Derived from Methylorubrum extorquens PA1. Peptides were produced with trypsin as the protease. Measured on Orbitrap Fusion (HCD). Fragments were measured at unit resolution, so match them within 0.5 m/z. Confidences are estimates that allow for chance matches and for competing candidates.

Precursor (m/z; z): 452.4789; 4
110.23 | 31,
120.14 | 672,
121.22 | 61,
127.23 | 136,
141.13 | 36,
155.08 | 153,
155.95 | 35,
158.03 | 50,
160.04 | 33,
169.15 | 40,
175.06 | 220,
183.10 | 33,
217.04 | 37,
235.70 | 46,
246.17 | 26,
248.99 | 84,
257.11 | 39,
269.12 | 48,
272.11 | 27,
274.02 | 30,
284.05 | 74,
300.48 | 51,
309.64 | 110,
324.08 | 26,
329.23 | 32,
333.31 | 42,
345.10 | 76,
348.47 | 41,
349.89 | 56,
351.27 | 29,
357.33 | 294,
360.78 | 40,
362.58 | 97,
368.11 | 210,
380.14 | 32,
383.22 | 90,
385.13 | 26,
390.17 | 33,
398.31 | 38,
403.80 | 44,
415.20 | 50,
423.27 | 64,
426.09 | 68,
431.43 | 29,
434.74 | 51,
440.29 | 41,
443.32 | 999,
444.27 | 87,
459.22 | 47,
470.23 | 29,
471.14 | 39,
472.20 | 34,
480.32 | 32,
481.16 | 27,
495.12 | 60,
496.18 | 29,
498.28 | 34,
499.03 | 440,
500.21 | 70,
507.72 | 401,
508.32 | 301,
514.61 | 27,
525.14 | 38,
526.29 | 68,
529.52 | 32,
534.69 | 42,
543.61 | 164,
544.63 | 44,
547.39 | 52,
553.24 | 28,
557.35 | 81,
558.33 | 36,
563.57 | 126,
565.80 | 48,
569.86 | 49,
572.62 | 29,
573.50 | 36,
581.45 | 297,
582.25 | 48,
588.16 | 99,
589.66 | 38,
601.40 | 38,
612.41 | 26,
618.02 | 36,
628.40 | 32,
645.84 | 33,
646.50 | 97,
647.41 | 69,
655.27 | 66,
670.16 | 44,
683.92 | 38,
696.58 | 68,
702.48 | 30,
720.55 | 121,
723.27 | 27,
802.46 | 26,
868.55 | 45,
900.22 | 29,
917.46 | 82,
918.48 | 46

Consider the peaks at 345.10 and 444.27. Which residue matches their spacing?
The difference is 99.17, which corresponds to valine (V), residue mass 99.07.

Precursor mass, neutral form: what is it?
(m/z − 1.00728) × 4 = 1805.886 Da.

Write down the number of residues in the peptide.
It contains 15 residues.

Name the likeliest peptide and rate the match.
TEHMFFEGDRIVAVR, high

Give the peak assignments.
ion	m/z
Imm-F	120.14
y1	175.06
y3	345.10
y6^2	357.33
b3	368.11
y8^2	443.32
y4	444.27
b4 or y9-H2O^2	499.03
y9^2	507.72
y5	557.35
y5 isotope	558.33
y10^2	581.45
y12^2	720.55

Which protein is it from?
Pyruvate, phosphate dikinase (ppdK, A0A1P8QT29), residues 575 to 589 (shared; other genes: 1).